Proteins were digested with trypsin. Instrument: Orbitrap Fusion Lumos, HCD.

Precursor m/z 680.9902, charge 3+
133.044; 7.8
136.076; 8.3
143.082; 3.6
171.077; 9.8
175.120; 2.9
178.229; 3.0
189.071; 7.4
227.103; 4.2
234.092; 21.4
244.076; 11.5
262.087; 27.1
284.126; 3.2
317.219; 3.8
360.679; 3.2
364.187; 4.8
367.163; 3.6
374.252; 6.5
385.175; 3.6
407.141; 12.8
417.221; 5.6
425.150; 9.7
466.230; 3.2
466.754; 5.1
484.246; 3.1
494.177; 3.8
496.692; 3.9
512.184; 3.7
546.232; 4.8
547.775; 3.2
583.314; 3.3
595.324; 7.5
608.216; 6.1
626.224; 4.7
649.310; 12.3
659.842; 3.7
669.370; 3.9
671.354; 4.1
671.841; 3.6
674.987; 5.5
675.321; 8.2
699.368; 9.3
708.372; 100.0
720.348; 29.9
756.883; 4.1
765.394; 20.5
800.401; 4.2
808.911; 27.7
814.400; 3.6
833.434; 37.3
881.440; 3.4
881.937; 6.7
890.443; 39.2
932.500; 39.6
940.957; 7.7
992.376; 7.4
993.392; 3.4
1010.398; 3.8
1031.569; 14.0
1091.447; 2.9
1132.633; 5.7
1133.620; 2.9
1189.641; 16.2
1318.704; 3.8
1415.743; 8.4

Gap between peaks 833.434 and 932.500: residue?
Taking the difference yields 99.066, in agreement with valine (V), residue mass 99.068.

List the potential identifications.
#1 C[Carbamidomethyl]TYSNPEGTVVLAC[Carbamidomethyl]DKAR | 99%

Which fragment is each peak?
- y1, 175.12
- y3, 374.25
- y5, 649.31
- y6, 720.35
- y6 2+, 360.68
- y7, 833.43
- y7 2+, 417.22
- y8, 932.50
- y8 2+, 466.75
- y9, 1031.57
- y11, 1189.64
- y11 2+, 595.32
- y12 2+, 659.84
- y13, 1415.74
- y13 2+, 708.37
- y14 2+, 765.39
- y15 2+, 808.91
- y16 2+, 890.44
- y17 2+, 940.96
- b2, 262.09
- b3, 425.15
- b4, 512.18
- b5, 626.22
- b9, 1010.40
- y13-H2O 2+, 699.37
- y14-NH3 2+, 756.88
- y15-NH3 2+, 800.40
- y16-H2O 2+, 881.44
- y16-NH3 2+, 881.94
- b2-H2O, 244.08
- b3-H2O, 407.14
- b4-H2O, 494.18
- b5-H2O, 608.22
- b9-H2O, 992.38
- b10-H2O, 1091.45
- a1, 133.04
- a2, 234.09
- precursor-H2O 3+, 674.99
- precursor-NH3 3+, 675.32
- internal PE, 227.10
- internal PEG, 284.13
- internal PEGT, 385.18
- internal PEGTV, 484.25
- internal PEGTVV, 583.31
- immonium Y, 136.08